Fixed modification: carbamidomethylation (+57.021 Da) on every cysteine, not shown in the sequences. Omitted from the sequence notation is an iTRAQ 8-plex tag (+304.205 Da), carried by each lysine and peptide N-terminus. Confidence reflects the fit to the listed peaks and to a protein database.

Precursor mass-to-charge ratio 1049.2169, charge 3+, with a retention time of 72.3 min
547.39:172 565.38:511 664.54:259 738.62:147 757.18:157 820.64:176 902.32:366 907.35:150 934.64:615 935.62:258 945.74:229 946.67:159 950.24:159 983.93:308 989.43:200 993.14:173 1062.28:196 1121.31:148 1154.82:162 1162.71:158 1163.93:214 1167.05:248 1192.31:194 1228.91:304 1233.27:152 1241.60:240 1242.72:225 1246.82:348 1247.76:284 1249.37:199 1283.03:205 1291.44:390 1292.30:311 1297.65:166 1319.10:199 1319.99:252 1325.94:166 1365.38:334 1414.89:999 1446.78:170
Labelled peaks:
547.39,y_5-H2O
565.38,y_5
664.54,y_6
820.64,y_8
902.32,b_14-H2O++
934.64,y_9
935.62,y_9 isotope
945.74,b_6
946.67,b_6 isotope
983.93,b_15-H2O++
1154.82,b_18-H2O++
1162.71,y_11
1163.93,b_18++
1192.31,b_19++
1228.91,b_9-H2O
1241.60,b_20++ or y_23-H2O++
1246.82,b_9
1247.76,b_9 isotope
1291.44,b_21++
1325.94,y_12
1446.78,b_11
Peptide: VELLGETSIAECLTYLDNGVVFVGSR (0.90)
Modified residues: only the fixed ones
Calculated monoisotopic mass: 3144.6320 Da
Share of listed intensity explained: 55%
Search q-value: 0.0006
Order not fixed by the main ion series: V1-E6, T7-I9, A10-E11, C12-T14, L16-D17, F22-R26

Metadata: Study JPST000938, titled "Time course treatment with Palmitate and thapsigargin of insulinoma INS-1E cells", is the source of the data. The sample comes from Rattus rattus. Sample conditions: material: INS-1E insulinoma cells; strain: INS-1E. The digesting enzyme was trypsin. Tandem mass spectra were obtained on LTQ Orbitrap Velos by means of CID fragmentation. Fragment m/z values are accurate only to about 0.5.